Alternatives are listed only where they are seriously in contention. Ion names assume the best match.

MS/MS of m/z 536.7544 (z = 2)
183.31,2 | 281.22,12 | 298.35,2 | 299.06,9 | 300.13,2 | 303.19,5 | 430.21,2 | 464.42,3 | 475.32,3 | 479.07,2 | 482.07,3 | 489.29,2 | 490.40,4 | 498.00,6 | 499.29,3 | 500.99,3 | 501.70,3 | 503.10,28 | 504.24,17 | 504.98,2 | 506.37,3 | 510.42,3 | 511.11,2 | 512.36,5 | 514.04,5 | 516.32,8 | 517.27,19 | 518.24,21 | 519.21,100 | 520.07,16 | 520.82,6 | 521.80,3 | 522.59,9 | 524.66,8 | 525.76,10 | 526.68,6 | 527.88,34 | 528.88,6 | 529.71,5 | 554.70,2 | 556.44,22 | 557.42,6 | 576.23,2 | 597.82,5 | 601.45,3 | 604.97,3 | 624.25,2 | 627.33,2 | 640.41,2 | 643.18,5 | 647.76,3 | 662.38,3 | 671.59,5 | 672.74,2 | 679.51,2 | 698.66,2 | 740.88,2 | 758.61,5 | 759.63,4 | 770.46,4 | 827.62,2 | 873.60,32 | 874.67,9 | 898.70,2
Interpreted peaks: 303.19 -> y2 +QR; 556.44 -> y5 +PGV; 758.61 -> y7 +SD; 873.60 -> y8 +D; 517.27 -> b5; 770.46 -> b8 +PGV; 898.70 -> b9 +Q; 298.35 -> b3-NH3; 499.29 -> b5-H2O; 527.88 -> precursor-H2O^2; 557.42 -> y5 iso1; 874.67 -> y8 iso1
Proposed peptide: AQDSDPGVQR
Confidence: 99%
Lower-ranked matches: none
Mass error: -0.2 ppm; Backbone bonds with an ion: 5 of 9; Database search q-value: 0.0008; Order taken from the database: A1-Q2, S4-D5, P6-V8

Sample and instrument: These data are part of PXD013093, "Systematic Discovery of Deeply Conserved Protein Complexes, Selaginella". The sample material stems from Selaginella moellendorffii. Sample conditions: run type: fraction series; material: green tissue; extract: native protein extract, size exclusion chromatography; fraction: SEC fraction 04. Cleavage enzyme: trypsin. The data come from Orbitrap Fusion Lumos. Fragment m/z values are accurate only to about 0.5.